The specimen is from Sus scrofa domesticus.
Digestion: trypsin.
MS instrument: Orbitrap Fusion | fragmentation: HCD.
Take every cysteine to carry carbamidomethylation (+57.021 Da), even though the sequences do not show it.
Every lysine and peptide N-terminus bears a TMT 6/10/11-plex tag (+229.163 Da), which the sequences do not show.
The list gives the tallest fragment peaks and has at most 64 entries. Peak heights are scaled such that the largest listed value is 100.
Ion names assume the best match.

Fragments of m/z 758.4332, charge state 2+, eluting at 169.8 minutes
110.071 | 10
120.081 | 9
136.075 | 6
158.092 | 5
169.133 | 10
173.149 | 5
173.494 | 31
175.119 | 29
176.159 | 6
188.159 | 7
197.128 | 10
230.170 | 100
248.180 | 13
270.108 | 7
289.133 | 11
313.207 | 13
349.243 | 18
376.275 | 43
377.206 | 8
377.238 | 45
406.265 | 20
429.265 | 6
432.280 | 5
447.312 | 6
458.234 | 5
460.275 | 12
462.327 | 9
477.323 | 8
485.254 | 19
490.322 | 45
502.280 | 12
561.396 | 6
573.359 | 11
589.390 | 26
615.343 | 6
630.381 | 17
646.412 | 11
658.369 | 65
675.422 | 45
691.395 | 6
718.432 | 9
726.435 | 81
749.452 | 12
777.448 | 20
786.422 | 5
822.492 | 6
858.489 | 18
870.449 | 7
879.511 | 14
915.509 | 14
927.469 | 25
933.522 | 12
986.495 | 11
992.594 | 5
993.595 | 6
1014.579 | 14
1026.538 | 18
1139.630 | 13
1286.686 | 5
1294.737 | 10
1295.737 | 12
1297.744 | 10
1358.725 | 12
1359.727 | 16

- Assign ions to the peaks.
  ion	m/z
y1 +R	175.119
y4 +PVM	502.280
y6 +GV	658.369
y8 +PD	870.449
y9 +G	927.469
y10 +V	1026.538
y11 +L	1139.630
b1 +F	377.238
b2 +L	490.322
b3 +V	589.390
b4 +G	646.412
b6 +PD	858.489
b7 +G	915.509
b8 +V	1014.579
y1-NH3	158.092
y2-NH3	289.133
y4-NH3	485.254
a1	349.243
a2	462.327
a3	561.396
internal GPD	270.108
F immonium	120.081
cleaved tag	230.170

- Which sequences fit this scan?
  - FLVGPDGVPVMR, very strong

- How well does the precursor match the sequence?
  Expected m/z 758.4314; deviation +2.4 ppm.

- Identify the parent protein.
  Epididymal secretory glutathione peroxidase (GPX5, O18994), residues 184 to 195; it is shared, with other genes numbering 10.

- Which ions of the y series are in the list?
  y1, y4, y6, y8, y9, y10 and y11.

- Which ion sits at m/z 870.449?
  The ion observed at m/z 870.449 is y8. It represents the last 8 residues (PDGVPVMR), charge 1+.